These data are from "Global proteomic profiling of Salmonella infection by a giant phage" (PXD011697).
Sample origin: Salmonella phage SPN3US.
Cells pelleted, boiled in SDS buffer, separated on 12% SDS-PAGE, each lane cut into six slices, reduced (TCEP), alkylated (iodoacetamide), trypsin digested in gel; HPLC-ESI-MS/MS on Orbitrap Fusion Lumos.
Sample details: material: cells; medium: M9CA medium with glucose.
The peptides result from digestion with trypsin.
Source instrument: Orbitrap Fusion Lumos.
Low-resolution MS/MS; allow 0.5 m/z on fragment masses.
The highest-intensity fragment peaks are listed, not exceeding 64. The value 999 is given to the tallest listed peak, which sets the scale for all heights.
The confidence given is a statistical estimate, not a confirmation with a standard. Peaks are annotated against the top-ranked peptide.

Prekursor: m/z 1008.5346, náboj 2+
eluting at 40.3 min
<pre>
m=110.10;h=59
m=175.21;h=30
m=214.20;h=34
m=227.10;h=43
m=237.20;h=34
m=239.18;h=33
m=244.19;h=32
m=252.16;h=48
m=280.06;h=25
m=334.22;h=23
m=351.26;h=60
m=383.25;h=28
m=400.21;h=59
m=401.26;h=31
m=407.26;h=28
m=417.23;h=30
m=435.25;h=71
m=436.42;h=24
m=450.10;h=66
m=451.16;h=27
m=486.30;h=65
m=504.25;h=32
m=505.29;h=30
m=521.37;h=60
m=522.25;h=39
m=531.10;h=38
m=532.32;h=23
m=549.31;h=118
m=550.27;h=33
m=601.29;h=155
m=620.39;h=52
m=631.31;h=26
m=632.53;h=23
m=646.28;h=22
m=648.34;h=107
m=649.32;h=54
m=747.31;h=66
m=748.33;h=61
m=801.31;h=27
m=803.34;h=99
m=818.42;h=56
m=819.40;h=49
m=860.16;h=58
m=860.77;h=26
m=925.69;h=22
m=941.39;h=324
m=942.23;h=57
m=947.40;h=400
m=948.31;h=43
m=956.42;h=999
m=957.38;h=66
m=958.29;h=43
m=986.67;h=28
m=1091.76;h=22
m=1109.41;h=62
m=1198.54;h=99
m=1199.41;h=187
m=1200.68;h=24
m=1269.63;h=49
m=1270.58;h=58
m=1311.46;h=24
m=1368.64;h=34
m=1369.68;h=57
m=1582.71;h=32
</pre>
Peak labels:
* 175.21 = y(1) +R
* 400.21 = y(3) +PQ
* 1198.54 = y(11)
* 1269.63 = y(12) +A
* 1368.64 = y(13) +V
* 435.25 = b(4)
* 549.31 = b(5) +N
* 648.34 = b(6) +V
* 747.31 = b(7) +V
* 818.42 = b(8) +A
* 986.67 = b(10) +PA
* 383.25 = y(3)-NH3
* 280.06 = b(3)-H2O
* 417.23 = b(4)-H2O
* 631.31 = b(6)-NH3
* 407.26 = a(4)
* 521.37 = a(5)
* 620.39 = a(6)
* 110.10 = imm H
* 436.42 = b(4)+i
* 550.27 = b(5)+i
* 649.32 = b(6)+i
Possible identities:
- TPVHNVVAPAQTTTAQPQR (almost certain)
PTMs: none; Molecular formula: C86H142N28O28; Theoretical neutral mass: 2015.0548 Da; Mass error: -0.1 ppm; Cleavages seen: 8 of 18; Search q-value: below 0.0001; Stretches of unproven order: T1-H4, P9-A10, Q11-Q16, P17-Q18